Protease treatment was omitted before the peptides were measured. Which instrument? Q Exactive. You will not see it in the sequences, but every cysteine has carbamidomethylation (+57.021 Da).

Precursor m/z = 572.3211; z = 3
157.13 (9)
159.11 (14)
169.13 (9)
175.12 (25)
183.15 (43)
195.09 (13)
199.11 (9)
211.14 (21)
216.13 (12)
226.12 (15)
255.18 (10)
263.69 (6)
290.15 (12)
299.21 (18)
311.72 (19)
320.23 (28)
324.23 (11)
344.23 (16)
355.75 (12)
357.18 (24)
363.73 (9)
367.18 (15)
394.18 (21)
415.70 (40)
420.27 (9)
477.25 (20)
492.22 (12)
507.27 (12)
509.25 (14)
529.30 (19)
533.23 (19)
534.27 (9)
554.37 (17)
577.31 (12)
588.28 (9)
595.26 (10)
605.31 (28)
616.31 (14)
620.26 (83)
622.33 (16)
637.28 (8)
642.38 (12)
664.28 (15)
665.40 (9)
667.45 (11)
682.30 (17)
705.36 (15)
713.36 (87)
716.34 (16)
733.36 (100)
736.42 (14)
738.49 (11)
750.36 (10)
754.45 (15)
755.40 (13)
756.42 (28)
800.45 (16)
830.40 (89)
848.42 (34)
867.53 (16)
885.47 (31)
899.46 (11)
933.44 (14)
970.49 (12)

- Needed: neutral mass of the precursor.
  1713.941 Da, which is the difference m/z − 1.00728 multiplied by 3.

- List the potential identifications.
  1. KSKPIIAEPEIHGAQP [very high]

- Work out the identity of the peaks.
  199.11 [b2-NH3], 216.13 [b2], 226.12 [y2-H2O], 324.23 [int. PII], 344.23 [b3], 367.18 [y7-H2O^2], 394.18 [int. HGAQ], 477.25 [int. PEIH], 492.22 [y5-NH3], 509.25 [y5], 534.27 [int. PEIHG], 554.37 [b5], 605.31 [y6-NH3], 622.33 [y6], 667.45 [b6], 733.36 [y7-H2O], 736.42 [b14^2], 738.49 [b7], 800.45 [b15^2], 848.42 [y8], 867.53 [b8]

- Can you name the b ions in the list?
  b2, b3, b5, b6, b7, b8, b14 and b15.